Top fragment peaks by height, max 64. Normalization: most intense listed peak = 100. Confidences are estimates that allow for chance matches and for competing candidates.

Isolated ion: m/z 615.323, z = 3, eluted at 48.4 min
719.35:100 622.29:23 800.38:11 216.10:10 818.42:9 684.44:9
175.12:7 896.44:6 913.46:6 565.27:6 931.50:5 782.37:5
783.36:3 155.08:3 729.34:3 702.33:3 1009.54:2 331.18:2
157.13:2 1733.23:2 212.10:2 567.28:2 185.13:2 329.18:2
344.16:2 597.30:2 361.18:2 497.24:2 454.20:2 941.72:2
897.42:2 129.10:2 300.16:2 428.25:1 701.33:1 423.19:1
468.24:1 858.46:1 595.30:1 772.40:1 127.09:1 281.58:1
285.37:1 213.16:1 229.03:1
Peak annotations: y1 +R (175.12); y3 +GE (361.18); y5 +GF (565.27); y6 +G (622.29); y7 +P (719.35); y8 +V (818.42); y9 +L (931.50); b2 +TN (216.10); b3 +L (329.18); b7 (729.34); b8 +A (800.38); b9 +I (913.46); y3-NH3 (344.16); y7-NH3 (702.33); b5-H2O (497.24); b8-H2O (782.37); b8-NH3 (783.36); b9-NH3 (896.44); int. PG-CO (127.09); int. PG (155.08); int. AI-CO (157.13); int. AI (185.13); int. PGG (212.10); int. LV (213.16); int. LEG (300.16)
Peptide: TNLEGVDAILVPGGFGER
Probability: 0.99
Could also be: none found
Modified residues: none; Bond coverage: 11 of 17; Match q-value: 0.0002; Residues the ladder does not order: T1-N2, E4-D7, G14-F15, G16-E17

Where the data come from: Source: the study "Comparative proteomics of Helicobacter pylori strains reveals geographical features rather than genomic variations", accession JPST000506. Conditions of this sample: organism: Helicobacter pylori. For digestion, trypsin was used.